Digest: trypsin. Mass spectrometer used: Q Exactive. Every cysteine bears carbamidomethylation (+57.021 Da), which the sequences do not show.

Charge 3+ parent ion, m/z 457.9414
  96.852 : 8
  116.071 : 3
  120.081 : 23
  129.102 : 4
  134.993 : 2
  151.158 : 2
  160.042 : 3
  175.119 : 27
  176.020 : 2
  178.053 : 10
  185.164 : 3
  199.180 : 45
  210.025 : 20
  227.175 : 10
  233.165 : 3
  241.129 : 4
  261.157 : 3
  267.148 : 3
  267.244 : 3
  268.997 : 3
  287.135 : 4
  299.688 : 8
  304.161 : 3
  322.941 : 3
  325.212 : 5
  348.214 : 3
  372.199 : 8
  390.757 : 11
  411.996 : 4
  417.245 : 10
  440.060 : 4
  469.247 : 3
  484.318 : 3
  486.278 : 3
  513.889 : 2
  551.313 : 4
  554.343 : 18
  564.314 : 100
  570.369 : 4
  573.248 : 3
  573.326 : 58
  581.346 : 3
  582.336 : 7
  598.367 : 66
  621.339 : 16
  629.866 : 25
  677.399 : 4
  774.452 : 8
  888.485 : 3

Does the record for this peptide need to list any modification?
No modification to report.

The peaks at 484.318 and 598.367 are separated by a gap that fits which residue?
The gap is 114.049, which matches asparagine (N), residue mass 114.043.

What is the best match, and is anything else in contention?
LITRNPIFLER
How sure: 99%

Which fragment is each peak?
120.081 immonium F
175.119 y1
199.180 a2
227.175 b2
287.135 y2-NH3
299.688 b5^2
304.161 y2
348.214 b6^2
372.199 int TRN
417.245 y3
484.318 b4
564.314 y4
570.369 a5
573.326 y9^2
581.346 b5-NH3
598.367 b5
629.866 y10^2
677.399 y5
774.452 y6
888.485 y7

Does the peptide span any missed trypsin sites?
Missed cleavages: 1; C-terminal to R4.

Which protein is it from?
NAD(P)H-quinone oxidoreductase subunit H, chloroplastic (ndhH, P56753), residues 192 to 202.